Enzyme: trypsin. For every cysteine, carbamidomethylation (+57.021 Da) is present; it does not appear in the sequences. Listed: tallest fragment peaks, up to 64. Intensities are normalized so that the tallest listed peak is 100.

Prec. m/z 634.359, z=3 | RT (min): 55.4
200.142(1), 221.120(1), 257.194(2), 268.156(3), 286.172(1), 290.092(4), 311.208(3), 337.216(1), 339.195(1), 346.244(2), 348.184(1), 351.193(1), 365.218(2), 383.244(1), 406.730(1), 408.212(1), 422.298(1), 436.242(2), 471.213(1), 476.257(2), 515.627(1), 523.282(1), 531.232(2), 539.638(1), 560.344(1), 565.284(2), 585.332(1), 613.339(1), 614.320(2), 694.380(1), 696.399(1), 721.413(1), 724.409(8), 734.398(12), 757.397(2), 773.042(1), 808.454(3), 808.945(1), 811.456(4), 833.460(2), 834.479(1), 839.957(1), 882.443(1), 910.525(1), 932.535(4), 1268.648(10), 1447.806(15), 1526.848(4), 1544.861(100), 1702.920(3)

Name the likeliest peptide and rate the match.
* VVSAPPGLTFVVVSSDAKK | very strong, 99%

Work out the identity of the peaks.
* 346.24 = y3
* 734.40 = y7
* 833.46 = y8
* 932.54 = y9
* 1447.81 = y14
* 724.41 = y14(2+)
* 1544.86 = y15
* 808.45 = y16(2+)
* 1702.92 = y17
* 286.17 = b3
* 721.41 = b8
* 257.19 = y2-H2O
* 1526.85 = y15-H2O
* 339.20 = b4-H2O
* 365.22 = internal PPGL